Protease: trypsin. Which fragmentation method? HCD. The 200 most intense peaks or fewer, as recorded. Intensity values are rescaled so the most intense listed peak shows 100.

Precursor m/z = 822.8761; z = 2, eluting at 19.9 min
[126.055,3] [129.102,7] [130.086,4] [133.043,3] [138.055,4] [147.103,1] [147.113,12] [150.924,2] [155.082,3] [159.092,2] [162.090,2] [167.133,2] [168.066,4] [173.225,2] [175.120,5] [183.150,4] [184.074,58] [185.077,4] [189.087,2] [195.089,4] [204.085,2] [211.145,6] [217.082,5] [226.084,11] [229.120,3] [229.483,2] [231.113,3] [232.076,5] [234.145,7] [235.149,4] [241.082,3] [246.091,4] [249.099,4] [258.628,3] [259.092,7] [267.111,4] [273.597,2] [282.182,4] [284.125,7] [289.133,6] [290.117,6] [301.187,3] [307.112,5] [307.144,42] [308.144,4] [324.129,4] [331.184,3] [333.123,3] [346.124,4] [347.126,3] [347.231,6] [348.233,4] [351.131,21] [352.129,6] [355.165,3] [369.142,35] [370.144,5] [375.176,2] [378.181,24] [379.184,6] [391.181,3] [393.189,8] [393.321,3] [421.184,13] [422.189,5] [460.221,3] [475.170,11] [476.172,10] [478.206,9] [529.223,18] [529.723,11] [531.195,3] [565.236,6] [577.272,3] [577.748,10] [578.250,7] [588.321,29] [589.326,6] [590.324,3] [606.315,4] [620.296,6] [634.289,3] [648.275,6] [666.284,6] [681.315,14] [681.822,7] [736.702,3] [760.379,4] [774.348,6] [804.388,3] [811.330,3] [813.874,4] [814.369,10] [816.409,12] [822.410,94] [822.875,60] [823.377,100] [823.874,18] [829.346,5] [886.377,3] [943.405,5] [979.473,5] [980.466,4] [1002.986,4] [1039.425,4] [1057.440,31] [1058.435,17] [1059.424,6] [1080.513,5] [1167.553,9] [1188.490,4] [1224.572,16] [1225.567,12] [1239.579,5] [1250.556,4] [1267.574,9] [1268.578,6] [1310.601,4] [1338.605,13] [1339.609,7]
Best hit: PGEHGSTYGGNPLAC[Carbamidomethyl]K [99%]
PTMs: carbamidomethylation on C15
Precursor mass error: +0.9 ppm
Share of listed intensity explained: 62%
Backbone bonds with an ion: 15 of 15
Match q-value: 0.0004
Neutral mass: 1643.738 Da
Fragment ions: 147.113 is y1, 307.144 is y2, 378.181 is y3, 588.321 is y5, 816.409 is y8, 979.473 is y9, 1080.513 is y10, 1167.553 is y11, 1224.572 is y12, 681.315 is y13++, 774.348 is y15++, 155.082 is b2, 284.125 is b3, 421.184 is b4, 478.206 is b5, 565.236 is b6, 666.284 is b7, 829.346 is b8, 886.377 is b9, 943.405 is b10, 1057.440 is b11, 529.223 is b11++, 577.748 is b12++, 1267.574 is b13, 634.289 is b13++, 1338.605 is b14, 129.102 is y1-H2O, 130.086 is y1-NH3, 289.133 is y2-H2O, 290.117 is y2-NH3, 648.275 is b7-H2O, 811.330 is b8-H2O, 1039.425 is b11-H2O, 1250.556 is b13-NH3, 393.189 is a4, 1239.579 is a13, 813.874 is parent-H2O++, 814.369 is parent-NH3++, 822.875 is parent++, 183.150 is internal PL-CO, 189.087 is internal ST, 195.089 is internal HG, 211.145 is internal PL, 232.076 is internal AC[Carbamidomethyl], 249.099 is internal EH-H2O, 267.111 is internal EH, 282.182 is internal PLA, 324.129 is internal GEH, 133.043 is C(cam) immonium, 308.144 is y2 M+1, 379.184 is y3 M+1, 422.189 is b4 M+1, 529.723 is b11++ M+1, 578.250 is b12++ M+1, 589.326 is y5 M+1, 590.324 is y5 M+2, 681.822 is y13++ M+1, 823.377 is parent++ M+1, 823.874 is parent++ M+2, 1058.435 is b11 M+1, 1225.567 is y12 M+1, 1268.578 is b13 M+1, 1339.609 is b14 M+1